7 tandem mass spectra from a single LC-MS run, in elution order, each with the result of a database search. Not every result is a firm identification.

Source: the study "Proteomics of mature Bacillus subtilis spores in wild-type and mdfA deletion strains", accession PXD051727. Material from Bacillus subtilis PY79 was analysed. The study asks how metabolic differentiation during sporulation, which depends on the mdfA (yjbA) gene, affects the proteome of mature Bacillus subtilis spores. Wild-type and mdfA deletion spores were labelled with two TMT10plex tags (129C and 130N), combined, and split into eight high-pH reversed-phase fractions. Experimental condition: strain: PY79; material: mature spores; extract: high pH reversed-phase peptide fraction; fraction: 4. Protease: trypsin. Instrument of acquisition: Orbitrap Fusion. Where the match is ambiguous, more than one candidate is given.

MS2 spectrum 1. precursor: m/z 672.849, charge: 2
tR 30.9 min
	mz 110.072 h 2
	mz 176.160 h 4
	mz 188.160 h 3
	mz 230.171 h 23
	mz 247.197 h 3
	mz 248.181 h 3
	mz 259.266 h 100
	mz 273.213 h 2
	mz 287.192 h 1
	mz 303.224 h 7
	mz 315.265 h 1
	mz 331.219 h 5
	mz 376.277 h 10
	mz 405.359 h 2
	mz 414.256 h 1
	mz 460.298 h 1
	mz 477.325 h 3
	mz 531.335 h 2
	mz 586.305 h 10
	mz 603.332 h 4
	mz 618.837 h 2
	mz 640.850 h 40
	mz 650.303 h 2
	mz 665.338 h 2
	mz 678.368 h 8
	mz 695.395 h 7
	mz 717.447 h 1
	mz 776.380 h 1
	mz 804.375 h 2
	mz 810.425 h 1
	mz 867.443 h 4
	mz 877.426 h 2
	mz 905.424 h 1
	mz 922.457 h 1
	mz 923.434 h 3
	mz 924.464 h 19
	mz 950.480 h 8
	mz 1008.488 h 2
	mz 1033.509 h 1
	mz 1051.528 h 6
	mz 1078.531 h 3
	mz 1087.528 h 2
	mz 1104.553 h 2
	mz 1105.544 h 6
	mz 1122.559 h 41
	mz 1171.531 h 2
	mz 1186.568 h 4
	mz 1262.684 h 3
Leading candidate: (tmt)-TM(ox)GDW(diox)TK(tmt)
Conf.: 0.40
Not ruled out: -
Peaks accounted for:
m/z 230.171: tag ion
m/z 303.224: a1
m/z 331.219: b1
m/z 376.277: y1
m/z 414.256: b2-CH4SO
m/z 460.298: y2-NH3
m/z 477.325: y2
m/z 586.305: b4-CH4SO
m/z 640.850: precursor-CH4SO++
m/z 650.303: b4
m/z 678.368: y3-NH3
m/z 695.395: y3
m/z 804.375: b5-CH4SO
m/z 810.425: y4
m/z 867.443: y5
m/z 905.424: b6-CH4SO
m/z 950.480: y6-CH4SO

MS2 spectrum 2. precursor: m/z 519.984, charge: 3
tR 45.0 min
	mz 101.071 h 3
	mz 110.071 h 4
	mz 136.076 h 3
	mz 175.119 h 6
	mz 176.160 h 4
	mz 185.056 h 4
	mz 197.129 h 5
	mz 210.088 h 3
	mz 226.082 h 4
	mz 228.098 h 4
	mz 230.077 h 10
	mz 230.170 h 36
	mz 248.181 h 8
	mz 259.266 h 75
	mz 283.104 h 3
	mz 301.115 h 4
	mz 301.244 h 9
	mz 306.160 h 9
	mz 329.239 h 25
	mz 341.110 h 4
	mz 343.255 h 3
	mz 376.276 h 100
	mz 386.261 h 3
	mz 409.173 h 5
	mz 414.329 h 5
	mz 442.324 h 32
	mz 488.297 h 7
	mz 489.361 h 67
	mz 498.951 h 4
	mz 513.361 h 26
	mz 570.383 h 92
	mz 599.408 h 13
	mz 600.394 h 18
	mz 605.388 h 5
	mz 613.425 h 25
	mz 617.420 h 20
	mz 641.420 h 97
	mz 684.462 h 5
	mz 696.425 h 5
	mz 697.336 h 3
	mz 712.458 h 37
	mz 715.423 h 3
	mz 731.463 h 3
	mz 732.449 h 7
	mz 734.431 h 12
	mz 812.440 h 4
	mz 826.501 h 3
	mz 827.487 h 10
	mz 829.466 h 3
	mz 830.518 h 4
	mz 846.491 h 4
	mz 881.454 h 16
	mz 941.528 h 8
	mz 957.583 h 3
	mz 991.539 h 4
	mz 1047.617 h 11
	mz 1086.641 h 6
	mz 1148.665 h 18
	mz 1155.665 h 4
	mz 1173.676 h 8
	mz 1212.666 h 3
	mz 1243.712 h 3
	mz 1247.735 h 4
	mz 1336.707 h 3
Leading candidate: (tmt)-VIAGAANN(deam)QLK(tmt)
Conf.: 0.95
Not ruled out: -
Peaks accounted for:
m/z 101.071: imm Q
m/z 230.077: NN(deam) internal
m/z 230.170: tag ion
m/z 301.115: ANN(deam) internal
m/z 301.244: a1
m/z 329.239: b1
m/z 376.276: y1
m/z 414.329: a2
m/z 442.324: b2
m/z 489.361: y2
m/z 513.361: b3
m/z 570.383: b4
m/z 599.408: y3-H2O
m/z 600.394: y3-NH3
m/z 613.425: a5
m/z 617.420: y3
m/z 641.420: b5
m/z 684.462: a6
m/z 712.458: b6
m/z 715.423: y4-NH3
m/z 732.449: y4
m/z 826.501: b7
m/z 829.466: y5-NH3
m/z 846.491: y5
m/z 941.528: b8

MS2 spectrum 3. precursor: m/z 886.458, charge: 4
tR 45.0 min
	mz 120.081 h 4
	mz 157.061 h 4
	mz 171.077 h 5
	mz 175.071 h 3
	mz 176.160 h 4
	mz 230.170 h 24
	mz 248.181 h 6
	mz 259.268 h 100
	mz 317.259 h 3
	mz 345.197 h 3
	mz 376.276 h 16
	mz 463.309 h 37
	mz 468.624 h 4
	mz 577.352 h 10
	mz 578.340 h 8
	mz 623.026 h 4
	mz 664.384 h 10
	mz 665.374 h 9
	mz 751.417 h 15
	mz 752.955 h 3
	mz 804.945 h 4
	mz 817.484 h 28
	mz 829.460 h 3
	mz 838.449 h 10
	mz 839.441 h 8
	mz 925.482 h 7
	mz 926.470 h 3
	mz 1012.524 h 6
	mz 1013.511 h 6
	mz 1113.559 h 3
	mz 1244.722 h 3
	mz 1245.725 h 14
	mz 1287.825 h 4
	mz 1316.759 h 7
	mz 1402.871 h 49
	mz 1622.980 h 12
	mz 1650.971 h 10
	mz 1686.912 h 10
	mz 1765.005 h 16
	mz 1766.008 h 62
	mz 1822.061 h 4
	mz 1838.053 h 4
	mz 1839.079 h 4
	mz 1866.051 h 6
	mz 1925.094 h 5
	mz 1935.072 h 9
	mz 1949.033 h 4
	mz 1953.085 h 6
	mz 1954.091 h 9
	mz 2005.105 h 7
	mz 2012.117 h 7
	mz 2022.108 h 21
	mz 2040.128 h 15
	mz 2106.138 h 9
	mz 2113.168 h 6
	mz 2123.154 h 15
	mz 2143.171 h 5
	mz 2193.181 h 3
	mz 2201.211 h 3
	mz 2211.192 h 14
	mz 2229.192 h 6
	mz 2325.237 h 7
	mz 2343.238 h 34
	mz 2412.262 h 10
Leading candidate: (tmt)-DK(tmt)DLK(tmt)DTFNTSSTSN(deam)STSSSSSNSK(tmt)
Conf.: 0.70
Not ruled out: (tmt)-DK(tmt)DLK(tmt)DTFNTSSTSNSTSSSSSNSK(tmt) selected as M+1 (0.15); (tmt)-DK(tmt)DLK(tmt)DTFN(deam)TSSTSNSTSSSSSNSK(tmt) (0.05)
Peaks accounted for (top candidate):
m/z 120.081: imm F
m/z 157.061: SS-H2O internal
m/z 175.071: SS internal
m/z 230.170: tag ion
m/z 345.197: b1
m/z 376.276: y1
m/z 463.309: y2
m/z 577.352: y3
m/z 664.384: y4
m/z 751.417: y5
m/z 817.484: b3
m/z 838.449: y6
m/z 925.482: y7
m/z 1113.559: y9
m/z 1287.825: b5
m/z 1622.980: a8
m/z 1650.971: b8
m/z 1765.005: b9
m/z 1866.051: b10
m/z 1925.094: a11
m/z 1935.072: b11-H2O
m/z 1953.085: b11
m/z 1954.091: b11 iso1
m/z 2022.108: b12-H2O
m/z 2040.128: b12
m/z 2123.154: b13-H2O
m/z 2211.192: b14-NH3
m/z 2325.237: b15-H2O
m/z 2343.238: b15
m/z 2412.262: b16-H2O

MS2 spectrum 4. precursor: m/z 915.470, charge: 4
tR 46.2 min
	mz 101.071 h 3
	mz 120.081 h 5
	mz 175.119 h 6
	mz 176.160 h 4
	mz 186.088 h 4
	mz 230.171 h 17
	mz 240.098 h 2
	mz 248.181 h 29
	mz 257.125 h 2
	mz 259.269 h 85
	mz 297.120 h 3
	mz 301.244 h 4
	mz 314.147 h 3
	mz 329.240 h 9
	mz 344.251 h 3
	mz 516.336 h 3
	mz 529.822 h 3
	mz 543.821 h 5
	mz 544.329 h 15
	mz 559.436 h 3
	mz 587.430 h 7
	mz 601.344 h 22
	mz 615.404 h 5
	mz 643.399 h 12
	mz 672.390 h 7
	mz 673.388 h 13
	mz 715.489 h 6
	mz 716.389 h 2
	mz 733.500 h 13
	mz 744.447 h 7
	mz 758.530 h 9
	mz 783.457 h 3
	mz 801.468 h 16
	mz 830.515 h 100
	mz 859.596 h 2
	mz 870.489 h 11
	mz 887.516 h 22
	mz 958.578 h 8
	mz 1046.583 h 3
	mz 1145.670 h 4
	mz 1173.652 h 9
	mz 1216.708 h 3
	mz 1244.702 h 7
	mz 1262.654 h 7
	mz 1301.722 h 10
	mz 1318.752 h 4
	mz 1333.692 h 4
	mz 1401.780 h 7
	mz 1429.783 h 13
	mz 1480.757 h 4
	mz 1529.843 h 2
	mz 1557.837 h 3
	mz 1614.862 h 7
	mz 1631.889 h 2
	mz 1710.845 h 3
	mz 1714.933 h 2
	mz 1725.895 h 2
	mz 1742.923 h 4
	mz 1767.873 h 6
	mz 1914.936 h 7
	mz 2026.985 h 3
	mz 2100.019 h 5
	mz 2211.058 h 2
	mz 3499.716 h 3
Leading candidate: (tmt)-K(tmt)QN(deam)QQSAAGQGQFGTEFASETN(deam)AQQVSK(tmt)
Conf.: 0.35
Not ruled out: (tmt)-K(tmt)QN(deam)QQSAAGQGQFGTEFASETNAQQVSK(tmt) selected as M+1 (0.25); (tmt)-K(tmt)QN(deam)QQSAAGQGQ(deam)FGTEFASETNAQQVSK(tmt) (0.15)
Peaks accounted for (top candidate):
m/z 101.071: imm Q
m/z 120.081: imm F
m/z 230.171: tag ion
m/z 257.125: AGQ internal
m/z 314.147: QGQ internal
m/z 543.821: b5++
m/z 559.436: a1
m/z 587.430: b1
m/z 715.489: b2
m/z 801.468: y5-NH3
m/z 830.515: b3
m/z 958.578: b4
m/z 1216.708: a7
m/z 1244.702: b7
m/z 1529.843: a11
m/z 1557.837: b11

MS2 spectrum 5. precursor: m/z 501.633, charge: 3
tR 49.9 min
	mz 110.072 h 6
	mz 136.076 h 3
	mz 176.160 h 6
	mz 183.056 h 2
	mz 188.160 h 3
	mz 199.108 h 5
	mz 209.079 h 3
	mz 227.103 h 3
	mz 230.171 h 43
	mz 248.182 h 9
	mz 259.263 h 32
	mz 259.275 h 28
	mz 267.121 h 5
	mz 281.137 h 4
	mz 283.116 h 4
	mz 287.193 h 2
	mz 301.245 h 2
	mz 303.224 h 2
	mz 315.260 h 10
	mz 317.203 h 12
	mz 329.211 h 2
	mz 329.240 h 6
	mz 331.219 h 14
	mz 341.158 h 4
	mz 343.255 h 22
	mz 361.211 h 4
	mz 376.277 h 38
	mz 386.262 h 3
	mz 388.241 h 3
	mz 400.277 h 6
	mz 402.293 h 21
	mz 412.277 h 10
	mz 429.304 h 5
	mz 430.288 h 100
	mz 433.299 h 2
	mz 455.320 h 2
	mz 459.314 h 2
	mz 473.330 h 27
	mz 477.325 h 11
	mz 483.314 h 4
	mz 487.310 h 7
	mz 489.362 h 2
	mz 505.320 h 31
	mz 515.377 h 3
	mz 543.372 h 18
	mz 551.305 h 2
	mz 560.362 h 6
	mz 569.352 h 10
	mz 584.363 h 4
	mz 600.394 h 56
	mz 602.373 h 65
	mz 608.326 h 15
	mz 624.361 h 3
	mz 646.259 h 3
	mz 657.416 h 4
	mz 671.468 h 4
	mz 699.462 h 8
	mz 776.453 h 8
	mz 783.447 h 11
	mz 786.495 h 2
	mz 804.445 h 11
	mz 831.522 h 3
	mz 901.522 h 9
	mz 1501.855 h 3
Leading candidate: (tmt)-SIIGVSDPEK(tmt)
Conf.: 0.99
Not ruled out: -
Peaks accounted for:
m/z 199.108: PE-CO internal
m/z 227.103: PE internal
m/z 230.171: tag ion
m/z 317.203: b1
m/z 376.277: y1
m/z 402.293: a2
m/z 412.277: b2-H2O
m/z 430.288: b2
m/z 487.310: y2-H2O
m/z 505.320: y2
m/z 515.377: a3
m/z 543.372: b3
m/z 584.363: y3-H2O
m/z 600.394: b4
m/z 602.373: y3
m/z 671.468: a5
m/z 699.462: b5
m/z 786.495: b6
m/z 901.522: b7

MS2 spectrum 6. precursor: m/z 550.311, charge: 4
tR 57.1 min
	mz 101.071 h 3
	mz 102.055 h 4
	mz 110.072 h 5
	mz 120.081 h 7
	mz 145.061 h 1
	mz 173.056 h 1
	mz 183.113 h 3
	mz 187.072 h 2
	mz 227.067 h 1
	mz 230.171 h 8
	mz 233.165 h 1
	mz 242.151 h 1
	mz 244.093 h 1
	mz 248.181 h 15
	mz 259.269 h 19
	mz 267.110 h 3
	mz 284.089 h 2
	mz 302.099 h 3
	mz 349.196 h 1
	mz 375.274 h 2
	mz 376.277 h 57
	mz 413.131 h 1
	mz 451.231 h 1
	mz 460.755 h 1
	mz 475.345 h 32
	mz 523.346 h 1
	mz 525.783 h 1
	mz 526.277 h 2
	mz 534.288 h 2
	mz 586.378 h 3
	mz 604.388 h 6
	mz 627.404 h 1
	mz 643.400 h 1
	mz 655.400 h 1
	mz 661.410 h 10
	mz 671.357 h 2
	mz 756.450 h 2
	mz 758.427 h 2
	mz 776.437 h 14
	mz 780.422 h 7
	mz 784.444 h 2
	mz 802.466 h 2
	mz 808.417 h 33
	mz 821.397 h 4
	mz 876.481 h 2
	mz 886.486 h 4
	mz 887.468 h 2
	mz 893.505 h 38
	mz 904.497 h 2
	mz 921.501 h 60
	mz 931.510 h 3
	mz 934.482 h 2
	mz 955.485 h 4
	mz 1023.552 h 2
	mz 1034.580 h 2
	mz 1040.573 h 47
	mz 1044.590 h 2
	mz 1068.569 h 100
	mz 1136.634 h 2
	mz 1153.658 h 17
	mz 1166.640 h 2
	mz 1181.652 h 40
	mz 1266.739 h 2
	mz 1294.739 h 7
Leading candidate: (tmt)-HESPQIFIIQN(deam)GEVK(tmt)
Conf.: 0.90
Not ruled out: -
Peaks accounted for:
m/z 101.071: imm Q
m/z 102.055: imm E
m/z 110.072: imm H
m/z 120.081: imm F
m/z 145.061: N(deam)G-CO internal
m/z 173.056: N(deam)G internal
m/z 187.072: GE internal
m/z 230.171: tag ion
m/z 242.151: QI internal
m/z 244.093: QN(deam) internal
m/z 284.089: N(deam)GE-H2O internal
m/z 302.099: N(deam)GE internal
m/z 376.277: y1
m/z 475.345: y2
m/z 525.783: b7-H2O++
m/z 526.277: b7-NH3++
m/z 586.378: y3-H2O
m/z 604.388: y3
m/z 643.400: y4-H2O
m/z 661.410: y4
m/z 758.427: y5-H2O
m/z 776.437: y5
m/z 780.422: a5
m/z 808.417: b5
m/z 886.486: y6-H2O
m/z 887.468: y6-NH3
m/z 893.505: a6
m/z 904.497: y6
m/z 921.501: b6
m/z 1040.573: a7
m/z 1068.569: b7
m/z 1153.658: a8
m/z 1181.652: b8
m/z 1266.739: a9
m/z 1294.739: b9

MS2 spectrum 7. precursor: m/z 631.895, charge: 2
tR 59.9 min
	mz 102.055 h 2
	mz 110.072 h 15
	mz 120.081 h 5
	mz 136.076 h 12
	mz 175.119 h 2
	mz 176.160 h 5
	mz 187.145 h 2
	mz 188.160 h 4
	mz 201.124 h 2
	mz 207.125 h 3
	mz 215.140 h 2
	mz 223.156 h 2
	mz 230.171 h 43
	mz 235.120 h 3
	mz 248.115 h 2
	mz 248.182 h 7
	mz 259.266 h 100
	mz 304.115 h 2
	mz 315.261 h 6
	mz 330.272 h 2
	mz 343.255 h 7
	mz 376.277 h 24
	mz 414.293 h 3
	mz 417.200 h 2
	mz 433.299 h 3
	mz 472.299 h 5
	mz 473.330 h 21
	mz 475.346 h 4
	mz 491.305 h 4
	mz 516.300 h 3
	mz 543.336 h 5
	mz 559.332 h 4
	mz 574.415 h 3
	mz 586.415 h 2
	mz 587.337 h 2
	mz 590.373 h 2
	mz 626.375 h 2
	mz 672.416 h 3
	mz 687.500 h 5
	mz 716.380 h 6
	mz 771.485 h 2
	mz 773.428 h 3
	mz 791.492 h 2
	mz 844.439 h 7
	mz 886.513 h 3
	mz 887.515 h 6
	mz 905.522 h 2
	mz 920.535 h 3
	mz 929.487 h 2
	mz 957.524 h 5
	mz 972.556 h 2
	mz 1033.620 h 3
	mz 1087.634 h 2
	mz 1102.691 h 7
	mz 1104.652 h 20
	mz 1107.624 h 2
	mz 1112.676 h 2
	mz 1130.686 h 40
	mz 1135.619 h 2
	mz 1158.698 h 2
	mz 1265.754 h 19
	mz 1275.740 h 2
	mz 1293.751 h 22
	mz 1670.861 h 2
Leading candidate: (tmt)-LESLVDK(tmt) selected as M+1
Conf.: 0.80
Not ruled out: -
Peaks accounted for:
m/z 102.055: imm E
m/z 230.171: tag ion
m/z 315.261: a1
m/z 343.255: b1
m/z 376.277: y1
m/z 472.299: b2
m/z 491.305: y2
m/z 559.332: b3
m/z 590.373: y3
m/z 672.416: b4
m/z 771.485: b5
m/z 886.513: b6
m/z 887.515: b6 iso1